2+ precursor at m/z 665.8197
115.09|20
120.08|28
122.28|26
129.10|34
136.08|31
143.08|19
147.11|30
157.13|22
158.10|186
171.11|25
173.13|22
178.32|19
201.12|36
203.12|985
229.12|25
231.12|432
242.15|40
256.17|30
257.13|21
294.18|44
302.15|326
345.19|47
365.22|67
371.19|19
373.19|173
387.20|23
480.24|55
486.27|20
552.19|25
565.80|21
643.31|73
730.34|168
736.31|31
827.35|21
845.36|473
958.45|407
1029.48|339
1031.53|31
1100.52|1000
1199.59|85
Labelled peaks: 1100.52 y10+; 203.12 a2+; 845.36 y7+; 231.12 b2+; 958.45 y8+; 1029.48 y9+; 302.15 b3+; 373.19 b4+; 730.34 y6+; 1199.59 y11+; 643.31 y5+; 365.22 y3+; 480.24 y4+; 345.19 a4+; 294.18 y2+; 242.15 int(VAA); 201.12 int(ID-CO); 129.10 y1-H2O+; 136.08 immonium Y; 256.17 int(AAI); 147.11 y1+; 120.08 immonium F; 171.11 int(VA); 229.12 int(ID); 827.35 y7-H2O+; 486.27 b5+; 115.09 int(AA-CO); 143.08 int(AA); 371.19 int(AAID)
Top candidate: MVAAIDSYDAFK (confident, 99%)
Modified residues: none; Monoisotopic mass: 1329.6275 Da; Mass error: -2.0 ppm; Backbone bonds with an ion: 11 of 11; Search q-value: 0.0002; Taxon: Rhodotorula toruloides; Stretches of unproven order: none

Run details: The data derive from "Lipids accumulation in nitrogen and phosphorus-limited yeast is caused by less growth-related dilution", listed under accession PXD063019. The study's record names Yarrowia lipolytica and Rhodotorula toruloides. Protease used: trypsin. Spectra were acquired by HCD fragmentation.